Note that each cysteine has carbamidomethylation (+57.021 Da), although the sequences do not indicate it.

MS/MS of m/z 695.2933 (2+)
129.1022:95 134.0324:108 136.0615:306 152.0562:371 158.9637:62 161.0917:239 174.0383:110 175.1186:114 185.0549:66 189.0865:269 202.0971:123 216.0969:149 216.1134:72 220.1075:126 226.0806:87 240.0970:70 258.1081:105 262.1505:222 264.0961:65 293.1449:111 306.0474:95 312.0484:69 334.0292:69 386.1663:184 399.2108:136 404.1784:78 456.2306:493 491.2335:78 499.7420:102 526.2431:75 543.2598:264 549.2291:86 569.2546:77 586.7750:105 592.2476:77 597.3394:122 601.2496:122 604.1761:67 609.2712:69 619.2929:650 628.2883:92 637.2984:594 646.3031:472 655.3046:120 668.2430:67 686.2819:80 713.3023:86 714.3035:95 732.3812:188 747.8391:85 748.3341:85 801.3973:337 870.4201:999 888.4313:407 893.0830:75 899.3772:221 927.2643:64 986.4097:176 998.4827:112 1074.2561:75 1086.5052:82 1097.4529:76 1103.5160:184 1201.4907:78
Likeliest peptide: TSSQSS(+79.97)IYGHSR - very strong
Mass error: -0.1 ppm
Share of listed intensity explained: 48%
Precursor neutral mass: 1388.572 Da
Identified fragments:
- 161.0917: a2
- 175.1186: y1
- 189.0865: b2
- 216.0969: internal SQ
- 258.1081: b3-H2O
- 262.1505: y2
- 386.1663: b4-H2O
- 399.2108: y3
- 404.1784: b4
- 456.2306: y4
- 549.2291: y9-NH3++
- 592.2476: y10-H2O++
- 601.2496: y10++
- 619.2929: y5
- 646.3031: p-H3PO4++
- 686.2819: p-H2O++
- 732.3812: y6
- 801.3973: y7-H3PO4
- 888.4313: y8-H3PO4
- 899.3772: y7
- 986.4097: y8
- 1097.4529: y9-NH3
- 1103.5160: y10-H3PO4
- 1201.4907: y10

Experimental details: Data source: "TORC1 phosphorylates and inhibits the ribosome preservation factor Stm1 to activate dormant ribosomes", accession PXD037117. Species listed for the study: Saccharomyces cerevisiae and Homo sapiens. Experimental condition: extract: phosphopeptides (Fe(III)-IMAC enrichment). MS used: Orbitrap Fusion Lumos.